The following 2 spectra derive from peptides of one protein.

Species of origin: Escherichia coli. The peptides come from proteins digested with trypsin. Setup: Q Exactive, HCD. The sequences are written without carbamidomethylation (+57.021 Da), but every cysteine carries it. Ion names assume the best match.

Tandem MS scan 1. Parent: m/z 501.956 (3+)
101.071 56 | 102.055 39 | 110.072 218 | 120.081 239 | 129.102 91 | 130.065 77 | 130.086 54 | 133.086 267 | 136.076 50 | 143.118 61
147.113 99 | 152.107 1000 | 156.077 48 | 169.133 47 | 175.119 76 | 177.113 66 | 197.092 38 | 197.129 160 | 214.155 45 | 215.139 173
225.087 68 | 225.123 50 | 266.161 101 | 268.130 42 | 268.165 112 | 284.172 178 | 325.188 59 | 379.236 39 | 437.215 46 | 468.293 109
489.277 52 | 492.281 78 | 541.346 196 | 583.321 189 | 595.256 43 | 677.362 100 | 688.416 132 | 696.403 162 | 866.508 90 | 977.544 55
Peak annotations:
| m/z | ion |
|---|---|
| 147.11 | y1 |
| 284.17 | y2 |
| 468.29 | y4 |
| 583.32 | y5 |
| 696.40 | y6 |
| 866.51 | y8 |
| 129.10 | y1-H2O |
| 130.09 | y1-NH3 |
| 266.16 | y2-H2O |
| 977.54 | y9-NH3 |
| 489.28 | y9-NH3²⁺ |
| 225.12 | b2-H2O |
| 492.28 | b4-H2O |
| 677.36 | b6-H2O |
| 102.06 | a1 |
| 215.14 | a2 |
| 437.22 | internal-DALH |
| 101.07 | immonium Q |
| 110.07 | immonium H |
Match: ELAK[Crotonyl]QGLLDALHK
Confidence in the match: 99%

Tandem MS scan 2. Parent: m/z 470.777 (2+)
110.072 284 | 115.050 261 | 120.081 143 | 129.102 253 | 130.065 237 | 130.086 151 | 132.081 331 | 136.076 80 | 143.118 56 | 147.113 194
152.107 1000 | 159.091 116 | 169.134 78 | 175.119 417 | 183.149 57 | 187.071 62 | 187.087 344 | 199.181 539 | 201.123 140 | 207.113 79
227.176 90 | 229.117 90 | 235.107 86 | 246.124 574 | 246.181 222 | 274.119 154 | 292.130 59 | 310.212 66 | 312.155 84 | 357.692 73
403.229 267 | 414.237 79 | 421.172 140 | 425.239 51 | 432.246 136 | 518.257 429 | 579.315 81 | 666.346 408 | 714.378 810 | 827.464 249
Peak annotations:
| m/z | ion |
|---|---|
| 175.12 | y1 |
| 403.23 | y3 |
| 518.26 | y4 |
| 714.38 | y5 |
| 357.69 | y5²⁺ |
| 827.46 | y6 |
| 414.24 | y6²⁺ |
| 227.18 | b2 |
| 199.18 | a2 |
| 425.24 | internal-LK[Crotonyl]D |
Match: LLK[Crotonyl]DLDR
Confidence in the match: 99%

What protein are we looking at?
4-alpha-glucanotransferase (malQ, P15977).

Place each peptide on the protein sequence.
ELAKQGLLDALHK (584-596), LLKDLDR (679-685).

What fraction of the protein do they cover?
20 of 694 amino acid residues (3%).